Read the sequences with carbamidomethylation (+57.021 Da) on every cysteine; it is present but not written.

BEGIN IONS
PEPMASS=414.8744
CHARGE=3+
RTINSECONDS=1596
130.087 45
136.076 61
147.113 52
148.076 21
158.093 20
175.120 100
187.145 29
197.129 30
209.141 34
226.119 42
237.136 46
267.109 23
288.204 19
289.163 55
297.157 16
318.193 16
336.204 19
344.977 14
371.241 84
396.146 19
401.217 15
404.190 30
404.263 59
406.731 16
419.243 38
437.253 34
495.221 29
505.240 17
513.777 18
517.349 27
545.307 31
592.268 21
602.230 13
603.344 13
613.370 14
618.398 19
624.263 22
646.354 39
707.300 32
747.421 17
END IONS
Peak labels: 175.12 (y_1); 289.16 (y_2); 404.19 (y_3); 505.24 (y_4); 592.27 (y_5); 707.30 (y_6); 237.14 (b_2); 336.20 (b_3); 437.25 (b_4); 158.09 (y_1-NH3); 318.19 (b_3-H2O); 419.24 (b_4-H2O); 209.14 (a_2)
Call: HVVTVDSTDNR (99%)
Modified residues: none
Elemental formula: C50H83N17O20
Theoretical neutral mass: 1241.6000 Da
Precursor error: +1.1 ppm
Cleavages seen: 9 of 10
Protein: Adenylate kinase (A0A8R2APS2)
Observed mass: 1241.601 Da
Order not shown by the fragments: H1-V2
Probable second peptide in the scan: HEEVETITKR, 3+, precursor 414.55. Ions: 267.11 (b_2); 404.26 (y_3); 495.22 (b_4); 517.35 (y_4); 618.40 (y_5); 624.26 (b_5)

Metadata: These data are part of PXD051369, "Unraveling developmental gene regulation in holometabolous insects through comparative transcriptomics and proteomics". The material is from Bombyx mori. Conditions of this sample: material: whole animal; time: pupa, day 3 post-pupation; stage: pupa. Digestion was done with trypsin. Instrument = Orbitrap Exploris 480; fragmentation = HCD.